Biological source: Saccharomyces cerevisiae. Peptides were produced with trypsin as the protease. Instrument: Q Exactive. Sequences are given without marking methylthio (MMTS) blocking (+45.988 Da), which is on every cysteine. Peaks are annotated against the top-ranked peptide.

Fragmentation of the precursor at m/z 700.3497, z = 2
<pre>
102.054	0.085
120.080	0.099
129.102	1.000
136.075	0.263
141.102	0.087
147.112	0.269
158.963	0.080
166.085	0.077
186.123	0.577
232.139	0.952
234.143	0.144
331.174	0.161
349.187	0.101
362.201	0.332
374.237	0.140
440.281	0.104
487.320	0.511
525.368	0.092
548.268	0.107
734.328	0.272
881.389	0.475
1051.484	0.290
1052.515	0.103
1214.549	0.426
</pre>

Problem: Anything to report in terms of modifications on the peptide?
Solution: No modification to report.

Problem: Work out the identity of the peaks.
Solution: 120.080 imm. F | 129.102 y1-H2O | 136.075 imm. Y | 147.112 y1 | 186.123 b2 | 234.143 y2 | 331.174 b3-H2O | 349.187 b3 | 362.201 y4 | 548.268 y6 | 734.328 y8 | 881.389 y9 | 1051.484 y11 | 1214.549 y12

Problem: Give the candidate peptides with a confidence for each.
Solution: GKYGLFADADGASK
Conf.: confident

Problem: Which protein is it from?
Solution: Dolichyl-phosphate beta-glucosyltransferase (ALG5, P40350), residues 163 to 176.

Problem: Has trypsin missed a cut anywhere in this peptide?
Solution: The count is 1, after K2.

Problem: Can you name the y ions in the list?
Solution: y1, y2, y4, y6, y8, y9, y11 and y12.